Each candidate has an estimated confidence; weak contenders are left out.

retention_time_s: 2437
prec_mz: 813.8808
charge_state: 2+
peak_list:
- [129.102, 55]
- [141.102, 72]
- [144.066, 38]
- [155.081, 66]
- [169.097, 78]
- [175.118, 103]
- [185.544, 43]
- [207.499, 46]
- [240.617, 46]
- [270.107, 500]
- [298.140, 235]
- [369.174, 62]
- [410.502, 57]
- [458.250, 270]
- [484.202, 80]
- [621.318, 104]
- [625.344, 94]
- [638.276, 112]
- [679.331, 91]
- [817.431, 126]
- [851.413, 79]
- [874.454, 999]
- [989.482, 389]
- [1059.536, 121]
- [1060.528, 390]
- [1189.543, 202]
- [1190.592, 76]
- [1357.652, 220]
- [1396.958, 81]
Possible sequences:
* PGDPAEAN[Deamidated]GPVYPWR - very strong
PTMs: deamidation on N8 | Elemental formula: C74H103N19O23 | Matched intensity: 85% | Bond coverage: 10 of 14 | Taxon: Homo sapiens | Observed mass: 1625.747 Da | Order not fixed by the main ion series: P1-G2, P4-A5, P10-V11, P13-W14
Ion assignments: [(141.10, "internal PA-CO"), (155.08, "b(2)"), (169.10, "internal PA"), (175.12, "y(1)"), (270.11, "b(3)"), (298.14, "internal PAE"), (369.17, "internal PAEA"), (458.25, "y(3)"), (484.20, "internal PAEAN[Deamidated]"), (621.32, "y(4)"), (638.28, "b(7)"), (679.33, "y(12)²⁺"), (817.43, "y(6)"), (874.45, "y(7)"), (989.48, "y(8)"), (1060.53, "y(9)"), (1189.54, "y(10)"), (1357.65, "y(12)")]

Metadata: Sample organism: Homo sapiens. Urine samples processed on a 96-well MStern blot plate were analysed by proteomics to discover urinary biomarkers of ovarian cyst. Conditions of this sample: material: urine; method: MStern blot, Q Exactive, 75 min gradient, DDA. Cleavage enzyme: trypsin. MS/MS fragmentation: HCD.